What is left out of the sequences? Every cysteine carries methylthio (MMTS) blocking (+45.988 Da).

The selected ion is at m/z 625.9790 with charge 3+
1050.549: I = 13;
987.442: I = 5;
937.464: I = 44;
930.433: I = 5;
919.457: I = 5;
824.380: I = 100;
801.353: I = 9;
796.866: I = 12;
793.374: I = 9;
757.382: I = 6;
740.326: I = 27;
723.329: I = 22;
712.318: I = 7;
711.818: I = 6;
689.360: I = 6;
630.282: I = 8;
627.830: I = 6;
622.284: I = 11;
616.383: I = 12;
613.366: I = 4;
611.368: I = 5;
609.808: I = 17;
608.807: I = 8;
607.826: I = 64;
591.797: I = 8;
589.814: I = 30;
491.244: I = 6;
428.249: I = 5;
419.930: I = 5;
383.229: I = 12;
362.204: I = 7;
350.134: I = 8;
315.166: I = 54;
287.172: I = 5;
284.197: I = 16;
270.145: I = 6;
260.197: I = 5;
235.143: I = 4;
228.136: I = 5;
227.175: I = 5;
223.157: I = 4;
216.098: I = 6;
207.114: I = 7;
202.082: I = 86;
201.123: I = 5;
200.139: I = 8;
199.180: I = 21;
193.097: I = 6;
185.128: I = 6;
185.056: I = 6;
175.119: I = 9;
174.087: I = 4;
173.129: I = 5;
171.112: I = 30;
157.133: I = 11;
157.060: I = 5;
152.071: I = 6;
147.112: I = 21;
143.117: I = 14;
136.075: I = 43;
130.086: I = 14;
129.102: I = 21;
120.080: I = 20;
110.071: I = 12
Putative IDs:
#1 VAIIGYGSQGHAQACNLK - 99%
Elemental formula: C80H130N24O24S2; Precursor error: +1.1 ppm; Intensity explained: 27%; Observed mass: 1874.915 Da
Peak assignments:
110.07 → immonium H
129.10 → y(1)-H2O
130.09 → y(1)-NH3
136.08 → immonium Y
143.12 → a(2)
147.11 → y(1)
171.11 → b(2)
260.20 → y(2)
284.20 → b(3)
630.28 → y(12)^2
711.82 → y(13)^2
712.32 → y(13)^2 iso1
740.33 → y(14)^2
793.37 → y(7)
796.87 → y(15)^2
930.43 → y(8)
987.44 → y(9)

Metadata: The proteins were cleaved with trypsin. Data were collected with HCD fragmentation on Orbitrap Exploris 480.